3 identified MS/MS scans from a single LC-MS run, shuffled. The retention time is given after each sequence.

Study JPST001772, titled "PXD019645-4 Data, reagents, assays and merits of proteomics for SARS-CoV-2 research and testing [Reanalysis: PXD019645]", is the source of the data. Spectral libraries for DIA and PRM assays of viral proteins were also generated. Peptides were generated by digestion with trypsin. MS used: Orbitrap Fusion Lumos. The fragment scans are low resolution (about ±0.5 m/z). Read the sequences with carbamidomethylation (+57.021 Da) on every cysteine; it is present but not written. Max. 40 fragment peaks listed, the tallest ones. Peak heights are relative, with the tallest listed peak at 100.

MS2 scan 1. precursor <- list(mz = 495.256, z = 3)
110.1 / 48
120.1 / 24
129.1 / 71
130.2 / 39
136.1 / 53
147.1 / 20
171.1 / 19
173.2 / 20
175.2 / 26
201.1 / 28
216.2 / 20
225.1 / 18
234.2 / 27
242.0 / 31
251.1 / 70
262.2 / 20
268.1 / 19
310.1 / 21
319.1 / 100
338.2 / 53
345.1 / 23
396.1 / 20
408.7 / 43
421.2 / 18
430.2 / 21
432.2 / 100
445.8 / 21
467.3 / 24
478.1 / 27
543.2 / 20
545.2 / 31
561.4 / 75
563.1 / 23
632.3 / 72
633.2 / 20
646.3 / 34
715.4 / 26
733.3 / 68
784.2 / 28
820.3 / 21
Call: LHSPGATSTAELGSR (99%)
Matched peaks:
110.1 / 48 [immonium H]
120.1 / 24 [n/a]
129.1 / 71 [n/a]
130.2 / 39 [n/a]
136.1 / 53 [n/a]
147.1 / 20 [n/a]
171.1 / 19 [n/a]
173.2 / 20 [n/a]
175.2 / 26 [y1]
201.1 / 28 [n/a]
216.2 / 20 [n/a]
225.1 / 18 [n/a]
234.2 / 27 [n/a]
242.0 / 31 [n/a]
251.1 / 70 [b2]
262.2 / 20 [y2]
268.1 / 19 [n/a]
310.1 / 21 [a3]
319.1 / 100 [y3]
338.2 / 53 [b3]
345.1 / 23 [n/a]
396.1 / 20 [n/a]
408.7 / 43 [n/a]
421.2 / 18 [n/a]
430.2 / 21 [n/a]
432.2 / 100 [y4]
445.8 / 21 [n/a]
467.3 / 24 [n/a]
478.1 / 27 [n/a]
543.2 / 20 [y5-H2O]
545.2 / 31 [n/a]
561.4 / 75 [y5]
563.1 / 23 [b6]
632.3 / 72 [y6]
633.2 / 20 [y6 13C]
646.3 / 34 [b14-H2O 2+ or b7-H2O]
715.4 / 26 [n/a]
733.3 / 68 [y7]
784.2 / 28 [n/a]
820.3 / 21 [y8]
Recorded at 5.1 min

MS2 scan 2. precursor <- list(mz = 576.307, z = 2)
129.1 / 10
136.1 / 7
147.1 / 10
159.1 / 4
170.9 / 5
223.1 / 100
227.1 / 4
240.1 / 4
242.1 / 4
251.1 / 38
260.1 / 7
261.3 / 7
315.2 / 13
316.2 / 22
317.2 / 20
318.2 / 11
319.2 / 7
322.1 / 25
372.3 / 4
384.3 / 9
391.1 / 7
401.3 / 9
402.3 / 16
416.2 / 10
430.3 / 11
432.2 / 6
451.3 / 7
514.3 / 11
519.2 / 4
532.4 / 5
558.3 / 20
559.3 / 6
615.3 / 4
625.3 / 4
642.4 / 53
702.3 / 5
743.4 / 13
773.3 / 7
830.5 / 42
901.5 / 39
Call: SYASTPELRK (99%)
Matched peaks:
129.1 / 10 [y1-H2O]
136.1 / 7 [immonium Y]
147.1 / 10 [y1]
159.1 / 4 [n/a]
170.9 / 5 [n/a]
223.1 / 100 [a2]
227.1 / 4 [n/a]
240.1 / 4 [n/a]
242.1 / 4 [n/a]
251.1 / 38 [b2]
260.1 / 7 [n/a]
261.3 / 7 [n/a]
315.2 / 13 [n/a]
316.2 / 22 [n/a]
317.2 / 20 [n/a]
318.2 / 11 [n/a]
319.2 / 7 [n/a]
322.1 / 25 [b3]
372.3 / 4 [y6 2+]
384.3 / 9 [n/a]
391.1 / 7 [b4-H2O]
401.3 / 9 [n/a]
402.3 / 16 [n/a]
416.2 / 10 [y3]
430.3 / 11 [n/a]
432.2 / 6 [n/a]
451.3 / 7 [y8 2+]
514.3 / 11 [n/a]
519.2 / 4 [n/a]
532.4 / 5 [n/a]
558.3 / 20 [n/a]
559.3 / 6 [n/a]
615.3 / 4 [n/a]
625.3 / 4 [y5-NH3]
642.4 / 53 [y5]
702.3 / 5 [n/a]
743.4 / 13 [y6]
773.3 / 7 [n/a]
830.5 / 42 [y7]
901.5 / 39 [y8]
Recorded at 4.6 min

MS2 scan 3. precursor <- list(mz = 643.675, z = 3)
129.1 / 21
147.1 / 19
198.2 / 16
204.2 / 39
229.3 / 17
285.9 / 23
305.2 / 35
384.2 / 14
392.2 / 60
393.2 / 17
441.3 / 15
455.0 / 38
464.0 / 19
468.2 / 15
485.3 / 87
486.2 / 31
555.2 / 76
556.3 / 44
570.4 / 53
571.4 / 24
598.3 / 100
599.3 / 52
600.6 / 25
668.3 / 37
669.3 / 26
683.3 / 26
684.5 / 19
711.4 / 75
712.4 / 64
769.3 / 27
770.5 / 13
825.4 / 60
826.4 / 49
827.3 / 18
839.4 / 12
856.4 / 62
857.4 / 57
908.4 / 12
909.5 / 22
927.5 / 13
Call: RLNTILNTM[+15.9949]STIYSTGK (99%)
Matched peaks:
129.1 / 21 [a1 or y1-H2O]
147.1 / 19 [y1]
198.2 / 16 [n/a]
204.2 / 39 [y2]
229.3 / 17 [n/a]
285.9 / 23 [n/a]
305.2 / 35 [y3]
384.2 / 14 [b3]
392.2 / 60 [y4]
393.2 / 17 [y4 13C]
441.3 / 15 [n/a]
455.0 / 38 [n/a]
464.0 / 19 [b8 2+]
468.2 / 15 [b4-NH3]
485.3 / 87 [b4]
486.2 / 31 [b4 13C]
555.2 / 76 [y5]
556.3 / 44 [n/a]
570.4 / 53 [n/a]
571.4 / 24 [n/a]
598.3 / 100 [b5]
599.3 / 52 [b5 13C]
600.6 / 25 [n/a]
668.3 / 37 [y6]
669.3 / 26 [n/a]
683.3 / 26 [n/a]
684.5 / 19 [n/a]
711.4 / 75 [b6]
712.4 / 64 [n/a]
769.3 / 27 [y7]
770.5 / 13 [y7 13C]
825.4 / 60 [b7]
826.4 / 49 [n/a]
827.3 / 18 [n/a]
839.4 / 12 [n/a]
856.4 / 62 [y8]
857.4 / 57 [n/a]
908.4 / 12 [b8-H2O]
909.5 / 22 [b8-NH3]
927.5 / 13 [n/a]
Recorded at 8.9 min